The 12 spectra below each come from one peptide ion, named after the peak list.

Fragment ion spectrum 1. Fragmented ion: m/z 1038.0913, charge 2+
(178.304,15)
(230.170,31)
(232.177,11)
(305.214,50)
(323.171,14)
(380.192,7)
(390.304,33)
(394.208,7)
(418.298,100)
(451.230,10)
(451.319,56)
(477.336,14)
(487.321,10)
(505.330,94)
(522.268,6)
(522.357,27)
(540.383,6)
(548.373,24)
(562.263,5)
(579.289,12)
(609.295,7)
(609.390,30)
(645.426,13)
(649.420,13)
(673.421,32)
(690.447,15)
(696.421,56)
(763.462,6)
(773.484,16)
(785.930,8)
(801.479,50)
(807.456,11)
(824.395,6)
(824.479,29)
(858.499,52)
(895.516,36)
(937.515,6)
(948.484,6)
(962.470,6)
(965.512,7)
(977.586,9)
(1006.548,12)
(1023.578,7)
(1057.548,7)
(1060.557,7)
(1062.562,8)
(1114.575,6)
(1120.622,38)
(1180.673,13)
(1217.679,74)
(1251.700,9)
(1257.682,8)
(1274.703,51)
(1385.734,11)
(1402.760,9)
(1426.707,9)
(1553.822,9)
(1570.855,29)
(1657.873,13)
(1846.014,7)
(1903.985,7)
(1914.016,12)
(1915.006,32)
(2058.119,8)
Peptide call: [+304.2071]-LSPAQGPPQAQSSAK[+304.2071]
Chance of being right: 99%
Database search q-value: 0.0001; Observed mass: 2074.168 Da
Annotation:
305.214,whole tag
323.171,internal PPQ
380.192,internal QGPP
390.304,a1
394.208,internal PPQA
418.298,b1
451.230,internal PAQGP
451.319,y1
477.336,a2
487.321,b2-H2O
505.330,b2
522.268,internal PPQAQ
522.357,y2
609.295,internal PPQAQS
609.390,y3
645.426,a4
673.421,b4
696.421,y4
773.484,a5
785.930,y13(2+)
801.479,b5
807.456,y5-NH3
824.479,y5
858.499,b6
895.516,y6
1006.548,y7-NH3
1023.578,y7
1120.622,y8
1180.673,b9
1217.679,y9
1251.700,b10
1257.682,y10-NH3
1274.703,y10
1385.734,y11-NH3
1402.760,y11
1553.822,b13
1570.855,y13
1657.873,y14

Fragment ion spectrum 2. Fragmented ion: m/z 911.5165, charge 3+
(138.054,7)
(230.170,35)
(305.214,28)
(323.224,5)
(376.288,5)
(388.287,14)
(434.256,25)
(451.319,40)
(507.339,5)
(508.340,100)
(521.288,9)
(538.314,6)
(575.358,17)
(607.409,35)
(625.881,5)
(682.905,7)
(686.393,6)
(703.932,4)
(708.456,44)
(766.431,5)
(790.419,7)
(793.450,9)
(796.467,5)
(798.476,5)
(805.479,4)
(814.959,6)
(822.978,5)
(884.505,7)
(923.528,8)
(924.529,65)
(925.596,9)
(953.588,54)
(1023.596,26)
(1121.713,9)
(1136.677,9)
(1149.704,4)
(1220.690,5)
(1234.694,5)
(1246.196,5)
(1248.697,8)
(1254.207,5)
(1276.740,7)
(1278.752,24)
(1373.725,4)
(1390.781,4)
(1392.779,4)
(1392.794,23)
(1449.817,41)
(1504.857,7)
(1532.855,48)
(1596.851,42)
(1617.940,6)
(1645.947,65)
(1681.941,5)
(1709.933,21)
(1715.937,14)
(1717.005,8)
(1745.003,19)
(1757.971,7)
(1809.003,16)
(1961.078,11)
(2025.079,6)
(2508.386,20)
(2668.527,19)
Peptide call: [+304.2071]-ESK[+304.2071]PVENGM[+15.9949]LVTDTVGK[+304.2071]
Chance of being right: 99%
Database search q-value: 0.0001; Observed mass: 2731.528 Da
Annotation:
305.214,whole tag
434.256,b1
451.319,y1
508.340,y2
521.288,b2
575.358,b5(2+)
607.409,y3
708.456,y4
790.419,b9-NH3(2+)
805.479,y5-H2O
924.529,y6
925.596,a3
953.588,b3
1023.596,y7
1121.713,a5
1136.677,y8
1149.704,b5
1276.740,y10-CH4SO
1278.752,b6
1390.781,y11-CH4SO
1392.794,b7
1449.817,b8
1532.855,b9-CH4SO
1596.851,b9
1645.947,b10-CH4SO
1681.941,a10
1709.933,b10
1715.937,y14-CH4SO
1745.003,b11-CH4SO
1809.003,b11
1961.078,b13-CH4SO
2025.079,b13

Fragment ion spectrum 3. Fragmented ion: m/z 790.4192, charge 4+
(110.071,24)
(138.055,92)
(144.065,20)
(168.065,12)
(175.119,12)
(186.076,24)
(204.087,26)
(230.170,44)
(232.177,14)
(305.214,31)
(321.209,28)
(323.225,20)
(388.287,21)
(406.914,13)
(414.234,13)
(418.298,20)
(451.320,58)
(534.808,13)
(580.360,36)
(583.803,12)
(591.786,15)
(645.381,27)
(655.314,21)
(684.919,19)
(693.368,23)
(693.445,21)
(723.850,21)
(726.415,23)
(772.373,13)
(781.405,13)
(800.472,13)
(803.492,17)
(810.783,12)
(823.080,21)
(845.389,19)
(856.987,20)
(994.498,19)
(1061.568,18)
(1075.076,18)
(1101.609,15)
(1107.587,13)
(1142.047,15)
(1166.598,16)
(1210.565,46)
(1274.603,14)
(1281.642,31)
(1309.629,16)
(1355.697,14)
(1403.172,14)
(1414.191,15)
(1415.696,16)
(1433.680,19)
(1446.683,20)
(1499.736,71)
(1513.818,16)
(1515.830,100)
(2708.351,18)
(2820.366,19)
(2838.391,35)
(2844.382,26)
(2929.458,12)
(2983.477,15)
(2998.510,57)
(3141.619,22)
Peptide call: [+304.2071]-NRTQEQC[+45.9877]VHNETK[+304.2071]NELEK[+304.2071]
Chance of being right: 90%
Observed mass: 3157.648 Da
Annotation:
110.071,H immonium
305.214,whole tag
451.320,y1
580.360,y2
655.314,b8(2+)
684.919,y6(2+)
693.445,y3
723.850,b9(2+)
845.389,b11(2+)
856.987,y9(2+)
1061.568,b6
1210.565,b7
1281.642,b16-NH3(2+)
1309.629,b8
1446.683,b9
2708.351,b17

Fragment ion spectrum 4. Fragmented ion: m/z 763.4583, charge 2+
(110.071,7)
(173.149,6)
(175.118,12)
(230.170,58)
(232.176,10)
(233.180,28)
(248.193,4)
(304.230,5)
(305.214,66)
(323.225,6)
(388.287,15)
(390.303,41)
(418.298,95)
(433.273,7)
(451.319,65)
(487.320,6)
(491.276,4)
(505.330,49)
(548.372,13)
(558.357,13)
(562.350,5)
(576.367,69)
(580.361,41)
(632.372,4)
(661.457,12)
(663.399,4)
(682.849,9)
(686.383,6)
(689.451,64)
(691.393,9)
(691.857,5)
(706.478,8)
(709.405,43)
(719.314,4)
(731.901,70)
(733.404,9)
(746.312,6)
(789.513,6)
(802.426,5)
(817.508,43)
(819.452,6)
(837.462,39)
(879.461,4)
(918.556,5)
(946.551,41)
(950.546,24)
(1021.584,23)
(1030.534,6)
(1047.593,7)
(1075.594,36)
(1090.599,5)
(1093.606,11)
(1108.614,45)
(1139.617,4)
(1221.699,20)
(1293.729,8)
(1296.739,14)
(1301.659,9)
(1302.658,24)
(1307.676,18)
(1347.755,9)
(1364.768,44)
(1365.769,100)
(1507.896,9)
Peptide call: [+304.2071]-LSALQEEK[+304.2071]
Chance of being right: 99%
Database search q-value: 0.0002; Observed mass: 1524.902 Da
Annotation:
305.214,whole tag
390.303,a1
418.298,b1
451.319,y1
487.320,b2-H2O
505.330,b2
548.372,a3
558.357,b3-H2O
562.350,y2-H2O
576.367,b3
580.361,y2
661.457,a4
689.451,b4
691.393,y3-H2O
709.405,y3
789.513,a5
817.508,b5
819.452,y4-H2O
837.462,y4
918.556,a6
946.551,b6
950.546,y5
1021.584,y6
1047.593,a7
1075.594,b7
1090.599,y7-H2O
1108.614,y7

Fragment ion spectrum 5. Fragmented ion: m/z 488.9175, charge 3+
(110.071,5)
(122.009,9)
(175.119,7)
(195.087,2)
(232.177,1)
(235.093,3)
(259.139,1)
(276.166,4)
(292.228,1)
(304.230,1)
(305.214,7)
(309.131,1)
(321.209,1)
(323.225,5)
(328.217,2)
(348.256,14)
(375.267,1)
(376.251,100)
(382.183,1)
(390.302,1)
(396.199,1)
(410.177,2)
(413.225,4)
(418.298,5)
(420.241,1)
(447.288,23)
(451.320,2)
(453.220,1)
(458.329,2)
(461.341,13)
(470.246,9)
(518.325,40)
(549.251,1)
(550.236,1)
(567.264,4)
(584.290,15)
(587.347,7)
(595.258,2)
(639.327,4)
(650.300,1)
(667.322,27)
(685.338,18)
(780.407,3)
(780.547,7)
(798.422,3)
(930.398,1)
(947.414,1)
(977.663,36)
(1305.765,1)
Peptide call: [+304.2071]-AAAC[+45.9877]LTNGHTR
Chance of being right: 90%
Observed mass: 1463.731 Da
Annotation:
110.071,H immonium
175.119,y1
195.087,internal GH
259.139,y2-NH3
276.166,y2
305.214,whole tag
309.131,internal NGH
348.256,a1
376.251,b1
396.199,y3-NH3
410.177,internal TNGH
413.225,y3
447.288,b2
453.220,y4-NH3
470.246,y4
518.325,b3
567.264,y5-NH3
584.290,y5
639.327,a4
667.322,b4
685.338,y6
780.407,b5
798.422,y7
930.398,y8-NH3
947.414,y8

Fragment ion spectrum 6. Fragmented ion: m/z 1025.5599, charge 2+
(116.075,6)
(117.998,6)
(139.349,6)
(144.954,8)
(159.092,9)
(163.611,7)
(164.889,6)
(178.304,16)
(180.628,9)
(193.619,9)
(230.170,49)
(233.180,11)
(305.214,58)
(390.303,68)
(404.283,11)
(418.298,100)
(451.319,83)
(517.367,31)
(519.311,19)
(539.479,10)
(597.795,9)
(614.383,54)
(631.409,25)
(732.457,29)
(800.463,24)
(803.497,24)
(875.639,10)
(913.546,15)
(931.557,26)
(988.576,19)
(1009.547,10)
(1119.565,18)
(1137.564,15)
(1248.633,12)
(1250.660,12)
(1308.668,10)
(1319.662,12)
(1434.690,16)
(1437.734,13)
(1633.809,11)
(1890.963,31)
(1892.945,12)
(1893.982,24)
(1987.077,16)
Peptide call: [+304.2071]-IVNTAQGC[+45.9877]LWYK[+304.2071]
Chance of being right: 90%
Observed mass: 2049.105 Da
Annotation:
159.092,W immonium
305.214,whole tag
390.303,a1
418.298,b1
451.319,y1
517.367,b2
614.383,y2
631.409,b3
732.457,b4
800.463,y3
803.497,b5
913.546,y4
931.557,b6
988.576,b7
1119.565,y6
1137.564,b8
1250.660,b9

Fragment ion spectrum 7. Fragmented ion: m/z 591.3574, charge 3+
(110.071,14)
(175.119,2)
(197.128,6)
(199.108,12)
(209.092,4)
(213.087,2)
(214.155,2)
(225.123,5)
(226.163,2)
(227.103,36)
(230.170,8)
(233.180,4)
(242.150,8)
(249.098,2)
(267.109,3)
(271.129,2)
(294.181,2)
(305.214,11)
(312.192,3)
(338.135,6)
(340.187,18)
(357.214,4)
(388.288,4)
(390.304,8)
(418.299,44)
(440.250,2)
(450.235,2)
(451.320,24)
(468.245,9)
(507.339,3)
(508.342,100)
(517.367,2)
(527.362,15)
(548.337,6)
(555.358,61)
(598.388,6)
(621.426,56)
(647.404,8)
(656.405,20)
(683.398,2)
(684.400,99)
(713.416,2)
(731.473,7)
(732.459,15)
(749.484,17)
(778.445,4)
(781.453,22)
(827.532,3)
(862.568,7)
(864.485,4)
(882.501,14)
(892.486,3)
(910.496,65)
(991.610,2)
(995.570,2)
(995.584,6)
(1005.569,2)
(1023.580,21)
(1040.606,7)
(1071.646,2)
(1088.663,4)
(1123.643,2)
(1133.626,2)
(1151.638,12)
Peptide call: [+304.2071]-LHEPELQLGK[+304.2071]
Chance of being right: 99%
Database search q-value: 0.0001; Observed mass: 1771.050 Da
Annotation:
110.071,H immonium
199.108,internal EP-CO
209.092,internal EP-H2O
214.155,internal LQ-CO
226.163,y1(2+)
227.103,internal EP
242.150,internal LQ
249.098,internal HE-H2O
267.109,internal HE
305.214,whole tag
340.187,internal PEL
390.304,a1
418.299,b1
451.320,y1
468.245,internal PELQ
508.342,y2
527.362,a2
555.358,b2
621.426,y3
656.405,a3
684.400,b3
731.473,y4-H2O
732.459,y4-NH3
749.484,y4
781.453,b4
862.568,y5
882.501,a5
892.486,b5-H2O
910.496,b5
991.610,y6
995.584,a6
1005.569,b6-H2O
1023.580,b6
1071.646,y7-NH3
1088.663,y7
1123.643,a7
1133.626,b7-H2O
1151.638,b7

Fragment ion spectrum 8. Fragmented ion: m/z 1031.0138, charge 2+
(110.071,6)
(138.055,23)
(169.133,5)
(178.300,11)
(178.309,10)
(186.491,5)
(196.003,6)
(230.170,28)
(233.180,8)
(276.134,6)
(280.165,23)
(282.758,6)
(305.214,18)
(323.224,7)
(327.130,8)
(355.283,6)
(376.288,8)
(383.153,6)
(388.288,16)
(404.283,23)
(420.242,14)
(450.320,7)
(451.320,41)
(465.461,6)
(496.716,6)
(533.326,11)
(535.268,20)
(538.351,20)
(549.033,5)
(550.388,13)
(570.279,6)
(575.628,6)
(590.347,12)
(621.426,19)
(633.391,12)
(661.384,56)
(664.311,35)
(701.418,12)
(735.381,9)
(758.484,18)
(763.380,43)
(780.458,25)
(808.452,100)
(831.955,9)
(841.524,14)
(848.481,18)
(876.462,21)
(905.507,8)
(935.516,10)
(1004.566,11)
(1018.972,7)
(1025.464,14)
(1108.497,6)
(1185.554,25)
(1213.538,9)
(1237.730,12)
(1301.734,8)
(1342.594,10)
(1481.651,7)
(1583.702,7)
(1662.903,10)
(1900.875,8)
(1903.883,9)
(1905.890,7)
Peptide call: [+304.2071]-DDEVIC[+45.9877]TSFYSK[+304.2071]
Chance of being right: 90%
Observed mass: 2060.013 Da
Annotation:
305.214,whole tag
420.242,b1
451.320,y1
535.268,b2
538.351,y2
664.311,b3
701.418,y3
735.381,a4
763.380,b4
848.481,y4
876.462,b5
935.516,y5
1025.464,b6
1108.497,b7-H2O
1185.554,y7
1213.538,b8
1342.594,b9-H2O

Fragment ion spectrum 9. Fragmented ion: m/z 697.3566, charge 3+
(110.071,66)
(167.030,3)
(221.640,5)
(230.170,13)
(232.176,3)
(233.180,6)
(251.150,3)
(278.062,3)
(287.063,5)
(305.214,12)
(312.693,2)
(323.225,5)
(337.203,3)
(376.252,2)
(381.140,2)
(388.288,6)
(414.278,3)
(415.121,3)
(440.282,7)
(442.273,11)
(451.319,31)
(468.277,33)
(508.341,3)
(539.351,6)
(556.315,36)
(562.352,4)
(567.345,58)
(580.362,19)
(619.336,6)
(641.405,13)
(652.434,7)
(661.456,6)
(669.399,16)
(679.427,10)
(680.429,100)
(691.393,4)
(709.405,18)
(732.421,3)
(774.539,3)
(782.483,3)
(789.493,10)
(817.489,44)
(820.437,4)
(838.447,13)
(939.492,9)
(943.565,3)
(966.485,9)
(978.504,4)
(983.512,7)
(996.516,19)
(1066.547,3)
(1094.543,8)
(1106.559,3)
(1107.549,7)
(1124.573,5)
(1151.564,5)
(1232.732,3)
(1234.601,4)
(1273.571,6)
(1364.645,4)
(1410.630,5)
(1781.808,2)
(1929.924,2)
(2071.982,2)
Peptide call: [+304.2071]-YVLHC[+45.9877]QGTEEEK[+304.2071]
Chance of being right: 90%
Observed mass: 2089.048 Da
Annotation:
110.071,H immonium
251.150,internal LH
278.062,internal C[+45.9877]Q
287.063,internal HC[+45.9877]
305.214,whole tag
415.121,internal HC[+45.9877]Q
440.282,a1
451.319,y1
468.277,b1
539.351,a2
562.352,y2-H2O
567.345,b2
580.362,y2
652.434,a3
680.429,b3
691.393,y3-H2O
709.405,y3
789.493,a4
817.489,b4
820.437,y4-H2O
838.447,y4
939.492,y5
966.485,b5
978.504,y6-H2O
996.516,y6
1066.547,a6
1094.543,b6
1106.559,y7-H2O
1107.549,y7-NH3
1124.573,y7
1151.564,b7
1234.601,b8-H2O
1273.571,y8
1410.630,y9

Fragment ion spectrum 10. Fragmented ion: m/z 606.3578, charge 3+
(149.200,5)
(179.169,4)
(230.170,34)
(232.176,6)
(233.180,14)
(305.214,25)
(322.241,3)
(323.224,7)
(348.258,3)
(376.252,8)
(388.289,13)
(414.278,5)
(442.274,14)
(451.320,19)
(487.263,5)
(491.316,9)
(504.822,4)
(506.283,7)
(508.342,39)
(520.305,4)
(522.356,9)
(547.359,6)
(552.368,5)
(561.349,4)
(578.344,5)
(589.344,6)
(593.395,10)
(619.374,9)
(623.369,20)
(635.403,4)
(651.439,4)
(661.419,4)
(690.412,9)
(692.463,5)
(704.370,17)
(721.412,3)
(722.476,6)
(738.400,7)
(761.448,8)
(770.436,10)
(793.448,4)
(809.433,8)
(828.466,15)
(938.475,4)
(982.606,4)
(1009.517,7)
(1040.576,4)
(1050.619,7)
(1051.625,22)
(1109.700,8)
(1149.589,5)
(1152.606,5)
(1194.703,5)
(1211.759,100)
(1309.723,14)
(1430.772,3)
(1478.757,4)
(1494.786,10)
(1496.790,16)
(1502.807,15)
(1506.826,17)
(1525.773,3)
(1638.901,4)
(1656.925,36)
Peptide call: [+304.2071]-AK[+304.2071]AEADDGK[+304.2071]
Chance of being right: 99%
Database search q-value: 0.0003; Observed mass: 1816.052 Da
Annotation:
305.214,whole tag
348.258,a1
376.252,b1
451.320,y1
491.316,y2-NH3
504.822,b4(2+)
508.342,y2
589.344,b6-NH3(2+)
623.369,y3
721.412,y8(2+)
738.400,y4
809.433,y5
938.475,y6
1009.517,y7
1194.703,b6
1309.723,b7

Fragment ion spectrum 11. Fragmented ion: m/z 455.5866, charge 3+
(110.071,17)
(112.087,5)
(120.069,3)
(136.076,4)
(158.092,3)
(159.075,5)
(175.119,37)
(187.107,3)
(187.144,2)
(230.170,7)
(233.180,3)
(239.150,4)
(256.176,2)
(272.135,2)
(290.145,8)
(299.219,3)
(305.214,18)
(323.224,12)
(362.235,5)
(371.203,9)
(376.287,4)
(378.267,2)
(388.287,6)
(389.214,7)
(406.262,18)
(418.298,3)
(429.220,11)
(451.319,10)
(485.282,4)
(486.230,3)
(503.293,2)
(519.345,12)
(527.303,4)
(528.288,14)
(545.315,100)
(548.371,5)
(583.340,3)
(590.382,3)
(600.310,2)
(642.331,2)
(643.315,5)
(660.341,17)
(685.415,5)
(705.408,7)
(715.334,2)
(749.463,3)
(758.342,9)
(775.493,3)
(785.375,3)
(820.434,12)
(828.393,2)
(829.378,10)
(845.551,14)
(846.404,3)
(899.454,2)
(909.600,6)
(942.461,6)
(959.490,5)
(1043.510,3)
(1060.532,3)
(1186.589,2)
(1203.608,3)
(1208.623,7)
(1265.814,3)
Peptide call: [+304.2071]-TLADDVRDR
Chance of being right: 99%
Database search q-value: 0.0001; Observed mass: 1363.738 Da
Annotation:
112.087,R-NH3 immonium
158.092,y1-NH3
175.119,y1
256.176,internal VR
272.135,y2-H2O
290.145,y2
305.214,whole tag
371.203,internal DVR
378.267,a1
406.262,b1
429.220,y3-NH3
486.230,internal DDVR
519.345,b2
527.303,y4-H2O
528.288,y4-NH3
545.315,y4
590.382,b3
642.331,y5-H2O
643.315,y5-NH3
660.341,y5
705.408,b4
758.342,y6-NH3
820.434,b5
828.393,y7-H2O
829.378,y7-NH3
846.404,y7
942.461,y8-NH3
959.490,y8

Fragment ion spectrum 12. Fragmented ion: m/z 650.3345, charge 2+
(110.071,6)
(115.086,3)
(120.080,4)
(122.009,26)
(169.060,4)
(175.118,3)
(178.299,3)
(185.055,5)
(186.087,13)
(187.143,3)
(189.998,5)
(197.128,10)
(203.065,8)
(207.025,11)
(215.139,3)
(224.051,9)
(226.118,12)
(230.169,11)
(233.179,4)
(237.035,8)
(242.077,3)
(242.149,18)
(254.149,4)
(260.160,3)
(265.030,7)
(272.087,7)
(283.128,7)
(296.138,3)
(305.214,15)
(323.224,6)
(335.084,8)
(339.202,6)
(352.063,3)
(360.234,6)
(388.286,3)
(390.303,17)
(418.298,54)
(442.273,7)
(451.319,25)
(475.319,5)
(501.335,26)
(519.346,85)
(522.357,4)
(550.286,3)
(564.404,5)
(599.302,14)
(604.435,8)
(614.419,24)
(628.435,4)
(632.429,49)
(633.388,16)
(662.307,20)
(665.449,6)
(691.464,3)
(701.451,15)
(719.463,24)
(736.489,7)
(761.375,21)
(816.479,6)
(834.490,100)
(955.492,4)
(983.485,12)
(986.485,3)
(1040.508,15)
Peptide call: [+304.2071]-ITISDC[+45.9877]GQL
Chance of being right: 90%
Observed mass: 1298.654 Da
Annotation:
185.055,internal SD-H2O
186.087,internal GQ
187.143,internal TI-CO
197.128,internal TI-H2O
203.065,internal SD
207.025,internal C[+45.9877]G
215.139,internal TI
237.035,internal DC[+45.9877]-CO
242.149,y2-H2O
260.160,y2
265.030,internal DC[+45.9877]
305.214,whole tag
335.084,internal C[+45.9877]GQ
352.063,internal SDC[+45.9877]
390.303,a1
418.298,b1
501.335,b2-H2O
519.346,b2
604.435,a3
614.419,b3-H2O
632.429,b3
691.464,a4
701.451,b4-H2O
719.463,b4
816.479,b5-H2O
834.490,b5
955.492,a6
983.485,b6
1040.508,b7

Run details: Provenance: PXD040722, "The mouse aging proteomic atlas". The sample originates from Mus musculus. Tissue pulverised in liquid nitrogen; whole-tissue lysate in Laemmli buffer or low-soluble fraction after SDS/water washes; S-Trap trypsin digestion, TMT16plex labelling, high-pH RP fractionation; nano-LC C18 on Orbitrap Fusion Lumos, positive DDA. Protease used: trypsin. Source instrument: Orbitrap Fusion Lumos.